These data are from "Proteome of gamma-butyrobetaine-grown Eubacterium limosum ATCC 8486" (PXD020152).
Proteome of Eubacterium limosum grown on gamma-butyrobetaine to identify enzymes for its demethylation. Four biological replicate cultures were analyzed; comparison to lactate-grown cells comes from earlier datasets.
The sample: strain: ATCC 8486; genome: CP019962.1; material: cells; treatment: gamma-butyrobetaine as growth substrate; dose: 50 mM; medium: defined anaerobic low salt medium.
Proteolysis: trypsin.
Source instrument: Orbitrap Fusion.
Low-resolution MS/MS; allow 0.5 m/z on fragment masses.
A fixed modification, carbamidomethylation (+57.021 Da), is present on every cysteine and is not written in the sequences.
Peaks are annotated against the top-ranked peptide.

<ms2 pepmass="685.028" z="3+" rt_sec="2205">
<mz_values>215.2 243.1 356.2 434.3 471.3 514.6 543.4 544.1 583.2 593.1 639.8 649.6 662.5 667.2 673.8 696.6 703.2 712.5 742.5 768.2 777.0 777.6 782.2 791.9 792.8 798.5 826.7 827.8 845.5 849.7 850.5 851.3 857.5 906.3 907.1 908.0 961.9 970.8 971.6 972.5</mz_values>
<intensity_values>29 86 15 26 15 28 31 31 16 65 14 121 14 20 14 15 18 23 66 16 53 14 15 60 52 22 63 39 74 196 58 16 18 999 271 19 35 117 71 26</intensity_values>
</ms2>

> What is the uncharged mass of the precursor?
Mass (neutral) 2052.062 Da, computed as (m/z − 1.00728) × 3.

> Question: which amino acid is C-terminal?
Lysine [K].

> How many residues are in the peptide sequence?
The peptide is 18 residues long.

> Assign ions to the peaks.
434.3 [y4] | 514.6 [y9^2] | 742.5 [y13^2] | 791.9 [y14^2] | 849.7 [y15^2] | 906.3 [y16^2] | 970.8 [y17^2] | 243.1 [b2] | 798.5 [b7] | 215.2 [a2]

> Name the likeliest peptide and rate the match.
IEIDVEVIDHDLLDSVTK [99%]

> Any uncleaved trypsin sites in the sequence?
None present.

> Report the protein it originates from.
Phenylacetate-coenzyme A ligase (B2M23_18575, A0AAC9QWK8), residues 369 to 386; number of other genes with the same peptide: 1.